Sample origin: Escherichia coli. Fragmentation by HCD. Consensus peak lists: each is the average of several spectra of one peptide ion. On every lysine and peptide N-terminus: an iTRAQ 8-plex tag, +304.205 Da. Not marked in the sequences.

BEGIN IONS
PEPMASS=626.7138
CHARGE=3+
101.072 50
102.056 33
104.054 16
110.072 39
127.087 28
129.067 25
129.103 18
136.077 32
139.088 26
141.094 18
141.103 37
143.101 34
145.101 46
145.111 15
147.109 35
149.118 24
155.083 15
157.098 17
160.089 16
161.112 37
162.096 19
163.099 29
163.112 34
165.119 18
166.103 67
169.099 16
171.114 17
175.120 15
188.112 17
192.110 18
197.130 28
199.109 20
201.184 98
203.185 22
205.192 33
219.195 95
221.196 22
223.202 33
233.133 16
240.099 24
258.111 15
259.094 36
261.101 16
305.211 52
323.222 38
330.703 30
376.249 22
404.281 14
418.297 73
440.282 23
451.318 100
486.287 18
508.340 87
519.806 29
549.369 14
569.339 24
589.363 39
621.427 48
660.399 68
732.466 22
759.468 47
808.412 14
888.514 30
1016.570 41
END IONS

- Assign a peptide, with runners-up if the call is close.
  IGNAVEQIQLGK
Chance of being right: 0.99

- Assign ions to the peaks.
  101.072 Q immonium, 102.056 E immonium, 305.211 whole tag, 418.297 b1, 451.318 y1, 508.340 y2, 589.363 b3, 621.427 y3, 660.399 b4, 759.468 b5, 888.514 b6, 1016.570 b7

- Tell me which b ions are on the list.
  b1, b3, b4, b5, b6 and b7.

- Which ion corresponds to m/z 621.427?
  Identity of m/z 621.427: y3 - the last 3 residues (LGK), charge 1+.

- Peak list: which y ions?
  y1, y2 and y3.